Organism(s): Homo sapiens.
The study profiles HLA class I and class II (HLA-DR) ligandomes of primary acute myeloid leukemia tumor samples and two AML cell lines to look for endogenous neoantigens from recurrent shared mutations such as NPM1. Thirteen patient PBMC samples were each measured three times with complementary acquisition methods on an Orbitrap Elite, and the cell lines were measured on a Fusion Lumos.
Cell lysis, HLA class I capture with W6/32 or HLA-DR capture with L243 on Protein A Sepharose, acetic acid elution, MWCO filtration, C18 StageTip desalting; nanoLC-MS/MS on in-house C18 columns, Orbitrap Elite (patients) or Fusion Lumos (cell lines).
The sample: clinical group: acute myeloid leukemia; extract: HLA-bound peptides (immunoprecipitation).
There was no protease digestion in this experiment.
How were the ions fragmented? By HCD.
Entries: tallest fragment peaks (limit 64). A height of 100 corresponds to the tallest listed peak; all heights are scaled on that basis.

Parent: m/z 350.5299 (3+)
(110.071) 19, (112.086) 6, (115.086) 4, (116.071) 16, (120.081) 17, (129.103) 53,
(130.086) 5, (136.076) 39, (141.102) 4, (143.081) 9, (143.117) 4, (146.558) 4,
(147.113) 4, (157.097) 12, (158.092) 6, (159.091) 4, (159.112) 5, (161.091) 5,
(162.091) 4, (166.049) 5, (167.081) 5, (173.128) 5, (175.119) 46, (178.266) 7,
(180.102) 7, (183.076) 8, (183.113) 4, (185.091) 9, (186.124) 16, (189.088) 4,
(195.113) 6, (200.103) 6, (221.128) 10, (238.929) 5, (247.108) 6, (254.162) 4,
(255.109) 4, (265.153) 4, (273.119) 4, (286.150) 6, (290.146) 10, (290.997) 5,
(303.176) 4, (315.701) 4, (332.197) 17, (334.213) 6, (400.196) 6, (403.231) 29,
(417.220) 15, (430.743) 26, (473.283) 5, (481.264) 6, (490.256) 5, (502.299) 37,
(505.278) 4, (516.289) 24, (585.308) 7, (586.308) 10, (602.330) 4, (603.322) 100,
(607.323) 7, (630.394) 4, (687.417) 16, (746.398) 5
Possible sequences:
#1 AQYGKVIDR (confidence 99%)
Modifications: none
Elemental formula: C46H76N14O14
Calculated mass: 1048.5665 Da
Precursor mass error: +1.3 ppm
Backbone bonds with an ion: 7 of 8
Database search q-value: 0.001
Protein match: GMP synthase [glutamine-hydrolyzing] (GMPS, P49915)
Measured neutral mass: 1048.568 Da
Residues whose order the peaks leave open: A1-Q2
Peaks accounted for: 112.086 (imm. R-NH3) | 136.076 (imm. Y) | 158.092 (y1-NH3) | 175.119 (y1) | 183.076 (b2-NH3) | 200.103 (b2) | 273.119 (y2-NH3) | 290.146 (y2) | 315.701 (y5++) | 403.231 (y3) | 481.264 (y8-NH3++) | 502.299 (y4) | 630.394 (y5) | 687.417 (y6)